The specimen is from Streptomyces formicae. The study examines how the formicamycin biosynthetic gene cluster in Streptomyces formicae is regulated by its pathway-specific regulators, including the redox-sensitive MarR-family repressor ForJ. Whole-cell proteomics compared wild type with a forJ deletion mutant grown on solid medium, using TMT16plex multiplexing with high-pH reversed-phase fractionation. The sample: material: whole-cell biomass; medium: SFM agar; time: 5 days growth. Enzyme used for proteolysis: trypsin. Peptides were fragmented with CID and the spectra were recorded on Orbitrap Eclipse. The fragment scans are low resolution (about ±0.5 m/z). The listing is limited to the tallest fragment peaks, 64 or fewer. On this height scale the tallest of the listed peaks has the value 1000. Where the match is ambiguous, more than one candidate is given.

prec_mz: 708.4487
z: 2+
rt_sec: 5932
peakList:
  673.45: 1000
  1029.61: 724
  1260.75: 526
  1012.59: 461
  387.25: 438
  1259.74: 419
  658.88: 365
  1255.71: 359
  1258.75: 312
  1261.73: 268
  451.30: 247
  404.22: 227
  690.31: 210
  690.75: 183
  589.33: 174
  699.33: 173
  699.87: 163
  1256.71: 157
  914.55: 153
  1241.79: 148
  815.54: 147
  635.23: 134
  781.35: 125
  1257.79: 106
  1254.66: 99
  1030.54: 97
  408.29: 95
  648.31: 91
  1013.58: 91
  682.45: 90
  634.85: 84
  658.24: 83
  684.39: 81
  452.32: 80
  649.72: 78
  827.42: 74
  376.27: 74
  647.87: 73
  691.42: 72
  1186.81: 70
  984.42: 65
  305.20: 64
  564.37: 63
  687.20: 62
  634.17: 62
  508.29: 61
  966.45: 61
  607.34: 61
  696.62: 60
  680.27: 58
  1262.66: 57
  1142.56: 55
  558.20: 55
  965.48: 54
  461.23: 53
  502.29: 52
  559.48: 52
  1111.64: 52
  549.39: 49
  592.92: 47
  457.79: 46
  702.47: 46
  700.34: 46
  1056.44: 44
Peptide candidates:
- (+304.21)-VGQLLVDIVR (confidence 99%)
Formula: C58[13C]7H115N15[15N]2O17
Matched intensity: 33%
Bond coverage: 9 of 9
From protein: Transcriptional regulator, TetR family (KY5_0865c, A0A291Q2Y4)
Species: Streptomyces formicae
Measured neutral mass: 1414.883 Da
Order taken from the database: none
Peak assignments:
* 376.27 = a(1)+
* 387.25 = y(3)+
* 404.22 = b(1)+
* 461.23 = b(2)+
* 502.29 = y(4)+
* 589.33 = b(3)+
* 684.39 = b(4)-H2O+
* 699.33 = precursor-H2O++
* 702.47 = b(4)+
* 815.54 = b(5)+
* 827.42 = y(7)+
* 914.55 = b(6)+
* 1012.59 = y(9)+
* 1013.58 = y(9)+ 13C
* 1029.61 = b(7)+
* 1030.54 = b(7)+ 13C
* 1142.56 = b(8)+
* 1241.79 = b(9)+